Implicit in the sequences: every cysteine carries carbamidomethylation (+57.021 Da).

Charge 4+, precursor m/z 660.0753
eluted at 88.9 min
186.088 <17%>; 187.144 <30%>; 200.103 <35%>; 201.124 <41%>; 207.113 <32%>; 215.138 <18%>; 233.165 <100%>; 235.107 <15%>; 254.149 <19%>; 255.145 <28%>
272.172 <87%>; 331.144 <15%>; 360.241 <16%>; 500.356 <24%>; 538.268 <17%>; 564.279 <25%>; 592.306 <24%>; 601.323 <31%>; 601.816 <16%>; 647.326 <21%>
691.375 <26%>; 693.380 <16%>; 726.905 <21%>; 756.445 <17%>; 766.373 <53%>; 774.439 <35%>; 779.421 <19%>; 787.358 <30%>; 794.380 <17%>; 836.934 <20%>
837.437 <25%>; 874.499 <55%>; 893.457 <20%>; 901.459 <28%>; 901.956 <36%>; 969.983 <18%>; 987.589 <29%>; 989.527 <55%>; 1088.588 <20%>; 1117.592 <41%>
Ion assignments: [(272.17, "y2 +PR"), (564.28, "y4 +YE"), (601.32, "y10^2"), (693.38, "y12^2 +AL"), (779.42, "y14^2 +AT"), (836.93, "y15^2 +D"), (901.46, "y16^2 +E"), (969.98, "y17^2 +H"), (255.15, "y2-NH3"), (592.31, "y10-H2O^2"), (233.17, "a2"), (837.44, "y15^2+i"), (901.96, "y16^2+i")]
Interpretation: FIQYM(ox)HEDATALGVIRPDYEPR
Conf.: probable
Competing matches: none
Mods: oxidation on M5
Cleavages seen: 8 of 21
Stretches of unproven order: F1-M5, A9-T10, A11-L12, G13-D18, Y19-E20, P21-R22

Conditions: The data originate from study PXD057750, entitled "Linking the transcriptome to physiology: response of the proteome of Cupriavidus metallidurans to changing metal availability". Sample organism: Cupriavidus metallidurans CH34. Experimental condition: medium: Tris-buffered mineral salt medium with sodium gluconate. Protease used: trypsin. The instrument in this experiment was Orbitrap Exploris 480; ions were fragmented by HCD.